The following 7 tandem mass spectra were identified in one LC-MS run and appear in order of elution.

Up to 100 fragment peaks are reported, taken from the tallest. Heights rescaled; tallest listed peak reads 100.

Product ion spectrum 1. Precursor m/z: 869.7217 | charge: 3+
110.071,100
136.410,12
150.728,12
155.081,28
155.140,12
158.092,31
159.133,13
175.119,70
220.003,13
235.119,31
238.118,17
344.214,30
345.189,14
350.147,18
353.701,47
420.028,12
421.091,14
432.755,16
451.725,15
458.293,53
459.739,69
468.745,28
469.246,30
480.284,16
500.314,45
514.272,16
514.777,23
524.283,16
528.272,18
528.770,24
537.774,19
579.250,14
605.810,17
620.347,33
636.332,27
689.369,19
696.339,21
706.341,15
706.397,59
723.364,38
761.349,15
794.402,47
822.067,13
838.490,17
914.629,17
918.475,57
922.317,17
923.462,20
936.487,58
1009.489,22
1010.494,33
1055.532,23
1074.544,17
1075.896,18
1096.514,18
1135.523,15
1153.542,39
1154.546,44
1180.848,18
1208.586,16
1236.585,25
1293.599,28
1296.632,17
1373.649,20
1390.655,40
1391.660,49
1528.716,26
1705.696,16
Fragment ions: 175.119 = y1 | 636.332 = y6 | 723.364 = y7 | 794.402 = y8 | 1009.489 = y10 | 1096.514 = y11 | 1153.542 = y12 | 344.214 = b1 | 500.314 = b2 | 158.092 = y1-NH3 | 706.341 = y7-NH3 | 1135.523 = y12-H2O | 1236.585 = y13-CH4SO | 1293.599 = y14-CH4SO | 1390.655 = y15-CH4SO | 620.347 = b3-NH3 | 706.397 = b4-H3PO4 | 353.701 = b4-H3PO4++ | 918.475 = b6-H3PO4 | 459.739 = b6-H3PO4++ | 1055.532 = b7-H3PO4 | 528.272 = b7-H3PO4++ | 155.081 = int. PG | 235.119 = int. HP | 350.147 = int. PDH | 110.071 = immonium H | 1154.546 = y12 iso1 | 1391.660 = y15-CH4SO iso1
Leading candidate: (tmt)-NRHS(ph)PDHPGM(ox)GSSQASSSSSLR [99%]
Molecular formula: C97[13C]4H165N35[15N]O41PS; Mass error: -2.4 ppm; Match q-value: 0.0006

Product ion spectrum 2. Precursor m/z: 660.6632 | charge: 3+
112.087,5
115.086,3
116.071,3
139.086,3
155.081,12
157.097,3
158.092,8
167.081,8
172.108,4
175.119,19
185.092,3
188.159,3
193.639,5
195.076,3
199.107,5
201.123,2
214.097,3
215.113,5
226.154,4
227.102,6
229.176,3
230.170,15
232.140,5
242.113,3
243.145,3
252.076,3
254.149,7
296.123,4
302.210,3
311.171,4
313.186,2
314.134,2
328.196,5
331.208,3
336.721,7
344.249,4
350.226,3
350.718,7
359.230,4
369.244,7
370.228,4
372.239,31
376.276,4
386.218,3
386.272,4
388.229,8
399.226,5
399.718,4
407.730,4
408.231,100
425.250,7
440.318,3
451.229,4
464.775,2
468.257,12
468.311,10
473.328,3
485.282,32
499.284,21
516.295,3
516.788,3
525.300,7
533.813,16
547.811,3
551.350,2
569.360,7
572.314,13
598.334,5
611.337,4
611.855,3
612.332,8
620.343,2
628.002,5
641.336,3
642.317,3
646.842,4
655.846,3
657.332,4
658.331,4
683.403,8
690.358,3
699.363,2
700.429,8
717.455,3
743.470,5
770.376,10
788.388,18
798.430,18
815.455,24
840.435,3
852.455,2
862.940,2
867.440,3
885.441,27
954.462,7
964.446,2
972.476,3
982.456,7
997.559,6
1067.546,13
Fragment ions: 175.119 = y1 | 232.140 = y2 | 331.208 = y3 | 388.229 = y4 | 485.282 = y5 | 243.145 = y5++ | 572.314 = y6 | 788.388 = y8 | 885.441 = y9 | 386.272 = b1 | 193.639 = b1++ | 700.429 = b4 | 350.718 = b4++ | 815.455 = b5 | 408.231 = b5++ | 464.775 = b6++ | 158.092 = y1-NH3 | 215.113 = y2-NH3 | 468.257 = y5-NH3 | 641.336 = y7-H2O | 642.317 = y7-NH3 | 770.376 = y8-H2O | 954.462 = y10-H3PO4 | 1067.546 = y11-H3PO4 | 468.311 = b2-NH3 | 569.360 = b3-NH3 | 683.403 = b4-NH3 | 798.430 = b5-NH3 | 399.226 = b5-H2O++ | 399.718 = b5-NH3++ | 997.559 = b7-H3PO4 | 499.284 = b7-H3PO4++ | 547.811 = b8-H3PO4++ | 612.332 = b9-H3PO4++ | 655.846 = b10-H3PO4++ | 699.363 = b11-H3PO4++ | 628.002 = prec-H3PO4+++ | 155.081 = int. PG | 157.097 = int. GV | 167.081 = int. SP-H2O | 185.092 = int. SP | 199.107 = int. PE-CO | 201.123 = int. VT | 227.102 = int. PE | 242.113 = int. SPG | 254.149 = int. PGV | 296.123 = int. PES-H2O | 311.171 = int. PGVG | 314.134 = int. PES | 112.087 = immonium R-NH3 | 230.170 = cleaved tag
Leading candidate: (tmt)-RVTNDIS(ph)PESSPGVGR [99%]
Molecular formula: C76[13C]4H136N24[15N]O31P; Mass error: +0.1 ppm; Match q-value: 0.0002

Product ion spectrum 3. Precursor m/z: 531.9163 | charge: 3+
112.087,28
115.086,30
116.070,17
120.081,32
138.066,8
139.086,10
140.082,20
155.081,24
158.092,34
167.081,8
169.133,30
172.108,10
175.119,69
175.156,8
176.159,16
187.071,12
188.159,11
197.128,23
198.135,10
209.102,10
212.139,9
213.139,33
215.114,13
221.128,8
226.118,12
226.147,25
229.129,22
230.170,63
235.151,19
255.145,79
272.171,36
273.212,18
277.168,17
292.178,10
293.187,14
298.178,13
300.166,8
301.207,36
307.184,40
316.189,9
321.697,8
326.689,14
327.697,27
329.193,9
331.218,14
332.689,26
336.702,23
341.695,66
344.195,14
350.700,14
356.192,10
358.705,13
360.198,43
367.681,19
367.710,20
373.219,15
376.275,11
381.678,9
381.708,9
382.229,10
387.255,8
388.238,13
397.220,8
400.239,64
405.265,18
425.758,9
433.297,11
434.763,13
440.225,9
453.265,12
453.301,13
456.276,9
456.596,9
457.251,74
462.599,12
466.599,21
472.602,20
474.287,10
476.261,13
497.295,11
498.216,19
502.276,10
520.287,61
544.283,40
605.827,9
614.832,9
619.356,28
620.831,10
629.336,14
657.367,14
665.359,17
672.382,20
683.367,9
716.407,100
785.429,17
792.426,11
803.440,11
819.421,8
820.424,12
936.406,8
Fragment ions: 175.119 = y1 | 272.171 = y2 | 373.219 = y3 | 520.287 = y4 | 619.356 = y5 | 716.407 = y6 | 358.705 = y6++ | 301.207 = b1 | 388.238 = b2 | 158.092 = y1-NH3 | 255.145 = y2-NH3 | 356.192 = y3-NH3 | 502.276 = y4-H2O | 785.429 = y7-H3PO4 | 307.184 = b4-H3PO4++ | 273.212 = a1 | 344.195 = int. PVF | 112.087 = immonium R-NH3 | 120.081 = immonium F | 230.170 = cleaved tag
Leading candidate: (tmt)-ASS(ph)RS(ph)PVFTPR [95%]
Molecular formula: C60[13C]4H107N18[15N]O24P2; Mass error: -2.8 ppm

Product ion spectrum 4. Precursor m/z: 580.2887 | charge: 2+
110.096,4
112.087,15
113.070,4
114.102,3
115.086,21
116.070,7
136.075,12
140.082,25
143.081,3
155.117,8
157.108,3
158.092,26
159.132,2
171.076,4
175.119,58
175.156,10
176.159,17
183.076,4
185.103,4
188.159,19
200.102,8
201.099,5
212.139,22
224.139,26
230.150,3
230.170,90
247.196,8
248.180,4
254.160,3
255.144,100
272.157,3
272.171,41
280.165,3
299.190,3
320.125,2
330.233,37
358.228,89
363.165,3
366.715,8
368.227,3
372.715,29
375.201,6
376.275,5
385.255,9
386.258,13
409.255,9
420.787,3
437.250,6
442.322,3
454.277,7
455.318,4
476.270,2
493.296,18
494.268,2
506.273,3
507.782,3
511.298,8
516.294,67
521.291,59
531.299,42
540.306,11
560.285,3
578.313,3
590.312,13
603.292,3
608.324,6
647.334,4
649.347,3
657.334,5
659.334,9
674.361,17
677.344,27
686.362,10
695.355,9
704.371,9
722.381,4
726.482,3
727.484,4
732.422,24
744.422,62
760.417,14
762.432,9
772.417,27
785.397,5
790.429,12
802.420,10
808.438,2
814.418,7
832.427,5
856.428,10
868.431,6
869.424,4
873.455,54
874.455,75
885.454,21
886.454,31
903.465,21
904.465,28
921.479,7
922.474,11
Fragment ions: 175.119 = y1 | 272.171 = y2 | 385.255 = y3 | 358.228 = b1 | 521.291 = b2 | 608.324 = b3 | 157.108 = y1-H2O | 158.092 = y1-NH3 | 254.160 = y2-H2O | 255.144 = y2-NH3 | 368.227 = y3-NH3 | 454.277 = y4-H3PO4 | 704.371 = y6-H3PO4 | 590.312 = b3-H2O | 677.344 = b4-H3PO4 | 790.429 = b5-H3PO4 | 330.233 = a1 | 493.296 = a2 | 531.299 = prec-H3PO4++ | 112.087 = immonium R-NH3 | 136.075 = immonium Y | 230.170 = cleaved tag
Leading candidate: (tmt)-QYSS(ph)LPR [98%]
Molecular formula: C45[13C]4H80N12[15N]O17P; Mass error: -0.8 ppm; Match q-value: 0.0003

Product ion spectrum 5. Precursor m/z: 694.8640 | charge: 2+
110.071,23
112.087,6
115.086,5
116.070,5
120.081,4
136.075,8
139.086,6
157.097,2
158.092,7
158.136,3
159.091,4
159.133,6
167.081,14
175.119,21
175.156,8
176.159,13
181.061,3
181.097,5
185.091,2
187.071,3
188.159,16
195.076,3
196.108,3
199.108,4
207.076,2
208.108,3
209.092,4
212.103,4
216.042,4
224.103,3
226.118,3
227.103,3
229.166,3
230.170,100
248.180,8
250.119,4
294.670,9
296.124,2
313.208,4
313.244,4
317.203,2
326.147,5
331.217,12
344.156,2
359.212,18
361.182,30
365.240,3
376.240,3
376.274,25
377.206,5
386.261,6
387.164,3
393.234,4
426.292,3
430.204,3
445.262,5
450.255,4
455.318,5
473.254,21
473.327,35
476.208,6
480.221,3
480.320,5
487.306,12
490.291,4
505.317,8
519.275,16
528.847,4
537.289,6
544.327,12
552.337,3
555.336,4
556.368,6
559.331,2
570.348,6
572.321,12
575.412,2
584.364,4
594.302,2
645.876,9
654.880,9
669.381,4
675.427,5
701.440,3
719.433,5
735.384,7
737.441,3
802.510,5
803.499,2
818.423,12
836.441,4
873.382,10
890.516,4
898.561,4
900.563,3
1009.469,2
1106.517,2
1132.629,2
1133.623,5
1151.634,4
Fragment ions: 376.274 = y1 | 473.327 = y2 | 359.212 = b1 | 473.254 = b2 | 572.321 = b3 | 735.384 = b4 | 455.318 = y2-H2O | 556.368 = y3-H3PO4 | 719.433 = y4-H3PO4 | 818.423 = b5-H3PO4 | 331.217 = a1 | 445.262 = a2 | 544.327 = a3 | 645.876 = prec-H3PO4++ | 136.075 = immonium Y | 230.170 = cleaved tag
Leading candidate: (tmt)-ENVYT(ph)PK(tmt) [99%]
Molecular formula: C54[13C]8H100N11[15N]2O20P; Mass error: -1.4 ppm; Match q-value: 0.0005

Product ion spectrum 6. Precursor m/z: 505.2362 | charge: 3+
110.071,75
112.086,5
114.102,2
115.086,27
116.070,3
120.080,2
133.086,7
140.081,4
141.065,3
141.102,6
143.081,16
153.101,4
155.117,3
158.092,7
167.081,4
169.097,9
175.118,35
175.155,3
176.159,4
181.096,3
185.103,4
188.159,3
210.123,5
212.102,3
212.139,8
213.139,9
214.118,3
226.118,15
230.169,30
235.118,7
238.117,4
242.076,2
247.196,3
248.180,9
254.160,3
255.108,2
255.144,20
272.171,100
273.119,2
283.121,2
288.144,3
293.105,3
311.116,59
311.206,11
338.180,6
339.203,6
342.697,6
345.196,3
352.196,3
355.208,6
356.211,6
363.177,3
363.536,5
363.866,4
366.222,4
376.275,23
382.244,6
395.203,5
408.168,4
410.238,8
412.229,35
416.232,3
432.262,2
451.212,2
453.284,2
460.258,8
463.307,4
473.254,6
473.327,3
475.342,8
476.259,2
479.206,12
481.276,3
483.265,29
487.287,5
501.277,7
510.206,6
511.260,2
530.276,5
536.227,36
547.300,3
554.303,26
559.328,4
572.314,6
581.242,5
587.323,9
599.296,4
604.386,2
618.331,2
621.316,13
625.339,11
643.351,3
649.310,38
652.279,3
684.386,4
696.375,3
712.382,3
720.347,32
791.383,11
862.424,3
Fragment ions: 175.118 = y1 | 272.171 = y2 | 510.206 = y4 | 581.242 = y5 | 652.279 = y6 | 311.116 = b2 | 408.168 = b3 | 479.206 = b4 | 536.227 = b5 | 649.310 = b6 | 720.347 = b7 | 791.383 = b8 | 862.424 = b9 | 158.092 = y1-NH3 | 254.160 = y2-H2O | 255.144 = y2-NH3 | 355.208 = y3-H3PO4 | 412.229 = y4-H3PO4 | 483.265 = y5-H3PO4 | 554.303 = y6-H3PO4 | 625.339 = y7-H3PO4 | 696.375 = y8-H3PO4 | 293.105 = b2-H2O | 283.121 = a2 | 451.212 = a4 | 621.316 = a6 | 115.086 = int. AA-CO | 141.102 = int. PA-CO | 143.081 = int. AA | 169.097 = int. PA | 214.118 = int. AAA | 226.118 = int. PAG | 235.118 = int. HP | 339.203 = int. PAGL | 363.177 = int. HPAG | 410.238 = int. PAGLA | 481.276 = int. PAGLAA | 110.071 = immonium H | 112.086 = immonium R-NH3
Leading candidate: (ac)-MHPAGLAAAAAGT(ph)PR [99%]
Molecular formula: C61H101N20O21PS; Mass error: -2.7 ppm; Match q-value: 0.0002

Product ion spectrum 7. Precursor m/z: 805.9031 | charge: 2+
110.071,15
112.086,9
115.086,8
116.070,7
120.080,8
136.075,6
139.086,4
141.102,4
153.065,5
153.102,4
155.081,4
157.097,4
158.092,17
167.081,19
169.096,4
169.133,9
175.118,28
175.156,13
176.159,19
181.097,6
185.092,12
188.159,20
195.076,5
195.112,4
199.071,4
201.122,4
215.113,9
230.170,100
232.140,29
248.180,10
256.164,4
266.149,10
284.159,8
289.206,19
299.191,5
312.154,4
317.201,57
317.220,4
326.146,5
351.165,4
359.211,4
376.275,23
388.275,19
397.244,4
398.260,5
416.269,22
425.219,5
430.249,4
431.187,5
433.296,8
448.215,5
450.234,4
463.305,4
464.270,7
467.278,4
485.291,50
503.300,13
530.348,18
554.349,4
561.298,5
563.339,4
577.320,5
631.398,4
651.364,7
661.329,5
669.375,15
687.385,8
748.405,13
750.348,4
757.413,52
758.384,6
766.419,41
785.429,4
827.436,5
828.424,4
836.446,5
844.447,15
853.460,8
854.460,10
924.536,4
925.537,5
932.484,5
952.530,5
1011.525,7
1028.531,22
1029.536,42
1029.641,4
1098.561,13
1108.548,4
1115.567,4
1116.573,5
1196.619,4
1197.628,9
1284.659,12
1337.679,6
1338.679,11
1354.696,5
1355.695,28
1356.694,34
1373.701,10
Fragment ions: 175.118 = y1 | 232.140 = y2 | 448.215 = y4 | 561.298 = y5 | 844.447 = y8 | 1028.531 = y10 | 317.201 = b1 | 416.269 = b2 | 158.092 = y1-NH3 | 215.113 = y2-NH3 | 431.187 = y4-NH3 | 1196.619 = y12-H3PO4 | 398.260 = b2-H2O | 485.291 = b3-H3PO4 | 669.375 = b5-H3PO4 | 853.460 = b7-H3PO4 | 952.530 = b8-H3PO4 | 289.206 = a1 | 388.275 = a2 | 266.149 = int. PSV-H2O | 284.159 = int. PSV | 397.244 = int. PSVL | 112.086 = immonium R-NH3 | 230.170 = cleaved tag
Leading candidate: (tmt)-SVS(ph)PSPSVLSEGR [85%]; (tmt)-SVSPS(ph)PSVLSEGR [15%]
The peaks do not settle the modification site.
Molecular formula: C62[13C]4H113N17[15N]O26P; Mass error: +0.1 ppm; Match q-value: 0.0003

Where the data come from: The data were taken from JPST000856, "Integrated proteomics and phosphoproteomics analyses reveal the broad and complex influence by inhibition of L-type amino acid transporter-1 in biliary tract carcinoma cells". The sample originates from Homo sapiens. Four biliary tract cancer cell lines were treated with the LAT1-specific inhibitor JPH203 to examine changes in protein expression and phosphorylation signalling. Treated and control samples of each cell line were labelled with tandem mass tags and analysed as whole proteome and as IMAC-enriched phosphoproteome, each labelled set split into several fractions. Recorded for this sample: strain: KKU-100; material: biliary tract cancer cells; extract: IMAC phosphopeptide enrichment. enzyme=trypsin. Source instrument: Q Exactive.